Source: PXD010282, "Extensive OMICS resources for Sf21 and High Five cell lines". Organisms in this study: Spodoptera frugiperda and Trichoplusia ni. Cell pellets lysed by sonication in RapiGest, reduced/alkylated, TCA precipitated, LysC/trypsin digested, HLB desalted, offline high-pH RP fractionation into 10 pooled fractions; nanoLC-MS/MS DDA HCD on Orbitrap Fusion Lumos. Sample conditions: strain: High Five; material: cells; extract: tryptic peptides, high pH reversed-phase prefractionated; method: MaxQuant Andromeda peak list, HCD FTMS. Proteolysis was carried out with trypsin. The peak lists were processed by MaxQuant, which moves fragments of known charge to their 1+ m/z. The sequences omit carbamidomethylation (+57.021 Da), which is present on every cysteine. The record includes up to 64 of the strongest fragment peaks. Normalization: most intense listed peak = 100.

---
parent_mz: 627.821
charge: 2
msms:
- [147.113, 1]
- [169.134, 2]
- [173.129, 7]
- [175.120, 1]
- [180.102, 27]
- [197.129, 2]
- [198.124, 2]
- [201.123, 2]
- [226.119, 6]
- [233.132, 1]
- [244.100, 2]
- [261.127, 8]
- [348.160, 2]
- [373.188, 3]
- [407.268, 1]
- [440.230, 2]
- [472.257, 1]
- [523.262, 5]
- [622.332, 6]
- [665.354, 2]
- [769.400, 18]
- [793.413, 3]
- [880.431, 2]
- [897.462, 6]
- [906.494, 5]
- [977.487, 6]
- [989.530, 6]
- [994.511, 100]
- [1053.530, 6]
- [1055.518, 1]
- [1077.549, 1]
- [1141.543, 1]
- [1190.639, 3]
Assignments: 175.120 [y1 +R], 523.262 [y4 +FNS], 622.332 [y5 +V], 769.400 [y6 +F], 897.462 [y7 +Q], 994.511 [y8 +P], 1141.543 [y9 +M[Oxidation]], 261.127 [b2 +IM[Oxidation]], 880.431 [y7-NH3], 440.230 [y7-H2O(2+)], 977.487 [y8-NH3], 1077.549 [y9-CH4SO], 197.129 [b2-CH4SO], 233.132 [a2], 198.124 [internal PQ-CO], 226.119 [internal PQ], 373.188 [internal PQF], 472.257 [internal PQFV]
Ranking:
#1 IM[Oxidation]PQFVFNSR	high, 99%
Modified residues: oxidation on M2
Chemical formula: C57H87N15O15S
Calculated monoisotopic mass: 1253.6227 Da
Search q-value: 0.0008
Organism: Trichoplusia ni
Residues whose order the peaks leave open: F7-S9